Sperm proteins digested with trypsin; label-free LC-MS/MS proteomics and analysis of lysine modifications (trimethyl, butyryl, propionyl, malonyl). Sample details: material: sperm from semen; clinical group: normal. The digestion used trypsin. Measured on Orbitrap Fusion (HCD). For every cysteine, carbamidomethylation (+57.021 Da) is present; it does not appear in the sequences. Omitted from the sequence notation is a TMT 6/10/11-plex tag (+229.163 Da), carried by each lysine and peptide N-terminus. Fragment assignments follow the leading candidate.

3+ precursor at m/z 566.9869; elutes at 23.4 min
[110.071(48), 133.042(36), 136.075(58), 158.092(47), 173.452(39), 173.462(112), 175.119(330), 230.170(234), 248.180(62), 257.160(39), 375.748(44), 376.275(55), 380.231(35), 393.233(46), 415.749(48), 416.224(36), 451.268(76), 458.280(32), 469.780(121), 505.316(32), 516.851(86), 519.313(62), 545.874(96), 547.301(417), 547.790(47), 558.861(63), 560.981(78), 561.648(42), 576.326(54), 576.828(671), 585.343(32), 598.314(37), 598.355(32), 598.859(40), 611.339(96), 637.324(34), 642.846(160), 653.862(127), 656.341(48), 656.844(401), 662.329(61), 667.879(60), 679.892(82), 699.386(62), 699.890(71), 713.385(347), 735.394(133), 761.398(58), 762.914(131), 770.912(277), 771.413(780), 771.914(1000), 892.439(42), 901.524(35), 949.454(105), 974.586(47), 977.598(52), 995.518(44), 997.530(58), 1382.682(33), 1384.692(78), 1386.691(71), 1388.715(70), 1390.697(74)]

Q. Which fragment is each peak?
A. y1 +R = 175.119, y4 +CLV = 547.301, y5 +D = 662.329, y6 +V = 761.398, y7 +M = 892.439, y8 +G = 949.454, y9++ +K = 653.862, b1 +Y = 393.233, b2++ +K = 375.748, b4++ +GM = 469.780, b5++ +V = 519.313, b6++ +D = 576.828, b7++ +C = 656.844, b8++ +L = 713.385, b9++ +V = 762.914, y1-NH3 = 158.092, y2-NH3 = 257.160, parent-H2O+++ = 560.981, imm C(cam) = 133.042, imm Y = 136.075, tag ion = 230.170

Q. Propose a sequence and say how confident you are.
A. YKGMVDCLVR
Conf.: 99%

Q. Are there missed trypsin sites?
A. 1, located after K2.

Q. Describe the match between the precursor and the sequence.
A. Using the theoretical m/z of 566.9860, one obtains an error of +1.5 ppm.